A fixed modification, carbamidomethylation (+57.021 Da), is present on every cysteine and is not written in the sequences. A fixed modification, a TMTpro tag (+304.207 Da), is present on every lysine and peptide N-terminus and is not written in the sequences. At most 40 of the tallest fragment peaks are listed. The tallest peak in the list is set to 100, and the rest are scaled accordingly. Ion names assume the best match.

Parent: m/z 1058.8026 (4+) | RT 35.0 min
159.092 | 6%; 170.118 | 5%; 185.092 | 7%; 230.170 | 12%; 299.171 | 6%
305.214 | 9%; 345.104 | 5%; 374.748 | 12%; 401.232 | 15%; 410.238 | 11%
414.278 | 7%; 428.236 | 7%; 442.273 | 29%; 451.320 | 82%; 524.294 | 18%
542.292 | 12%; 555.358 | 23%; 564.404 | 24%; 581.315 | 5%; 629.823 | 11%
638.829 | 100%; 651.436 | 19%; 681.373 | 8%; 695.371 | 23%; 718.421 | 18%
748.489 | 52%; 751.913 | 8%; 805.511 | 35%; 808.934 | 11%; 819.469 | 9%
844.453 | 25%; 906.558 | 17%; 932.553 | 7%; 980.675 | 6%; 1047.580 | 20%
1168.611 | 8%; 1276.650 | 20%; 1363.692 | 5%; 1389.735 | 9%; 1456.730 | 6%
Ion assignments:
451.320 → y1 +K
564.404 → y2 +I
651.436 → y3 +S
748.489 → y4 +P
374.748 → y4^2+
805.511 → y5 +G
906.558 → y6 +T
442.273 → b1 +H
555.358 → b2 +L
718.421 → b3 +Y
819.469 → b4 +T
410.238 → b4^2+
932.553 → b5 +L
1047.580 → b6 +D
524.294 → b6^2+
581.315 → b8^2+ +GG
1276.650 → b9 +D
638.829 → b9^2+
1389.735 → b10 +I
695.371 → b10^2+
751.913 → b11^2+ +I
808.934 → b12^2+ +N
844.453 → b13^2+ +A
401.232 → b4-H2O^2+
629.823 → b9-H2O^2+
414.278 → a1
185.092 → internal-SP
299.171 → internal-INA
345.104 → internal-DGGD
159.092 → immonium W
305.214 → whole tag
ID: HLYTLDGGDIINALCFSPNRYWLCAATGPSIK
Assignment confidence: 99%
Modifications: only the fixed ones | Elemental formula: C179[13C]14H297N45[15N]4O53S2 | Calculated mass: 4231.1844 Da | Precursor error: -0.7 ppm | Explained intensity: 90% | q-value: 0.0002 | Observed mass: 4231.181 Da | Order not shown by the fragments: L14-A26

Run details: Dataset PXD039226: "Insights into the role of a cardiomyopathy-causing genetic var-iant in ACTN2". Sample organism: Mus musculus. The sample: strain: C57BL/6J; material: embryonic heart ventricle; time: embryonic day 15.5; multiplexed genotypes: wild type and homozygous Actn2 p.Met228Thr (6 each). The protease here was trypsin. The instrument in this experiment was Q Exactive HF.